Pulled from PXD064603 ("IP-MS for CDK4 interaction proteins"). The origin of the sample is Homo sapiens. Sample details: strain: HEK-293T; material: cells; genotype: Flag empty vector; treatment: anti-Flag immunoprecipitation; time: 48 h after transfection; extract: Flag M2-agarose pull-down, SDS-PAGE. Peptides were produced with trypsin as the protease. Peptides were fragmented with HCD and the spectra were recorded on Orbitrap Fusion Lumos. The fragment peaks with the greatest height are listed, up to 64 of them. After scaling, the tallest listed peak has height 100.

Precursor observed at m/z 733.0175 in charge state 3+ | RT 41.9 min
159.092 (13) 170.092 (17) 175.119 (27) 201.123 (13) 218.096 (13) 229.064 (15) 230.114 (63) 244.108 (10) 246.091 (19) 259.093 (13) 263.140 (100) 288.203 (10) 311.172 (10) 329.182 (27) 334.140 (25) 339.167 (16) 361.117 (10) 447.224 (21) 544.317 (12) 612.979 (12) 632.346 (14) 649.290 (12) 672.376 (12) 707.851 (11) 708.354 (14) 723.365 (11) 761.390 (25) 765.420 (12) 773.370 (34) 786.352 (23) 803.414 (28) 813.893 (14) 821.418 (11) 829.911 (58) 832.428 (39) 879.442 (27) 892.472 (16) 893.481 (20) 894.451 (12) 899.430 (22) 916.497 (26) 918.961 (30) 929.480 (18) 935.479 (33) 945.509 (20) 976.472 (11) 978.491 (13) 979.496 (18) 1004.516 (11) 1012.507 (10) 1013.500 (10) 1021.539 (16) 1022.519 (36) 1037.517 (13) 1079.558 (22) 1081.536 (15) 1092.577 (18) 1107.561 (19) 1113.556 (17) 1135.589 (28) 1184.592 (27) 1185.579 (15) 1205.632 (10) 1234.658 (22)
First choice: NMDPLNDNVATLLHQSSD(+57.02)R
Certainty: 65%
Neutral mass: 2196.031 Da
Fragment assignments: b15-H2O++ 829.911 | y16++ 918.961 | y10 1184.592 | y1 175.119 | y6 786.352 | y7 899.430 | b2 246.091 | y9 1113.556 | b2-NH3 229.064 | y14++ 813.893 | a2 218.096 | y5 649.290 | y16+++ 612.979 | y17++ 976.472 | y8 1012.507 | b3 361.117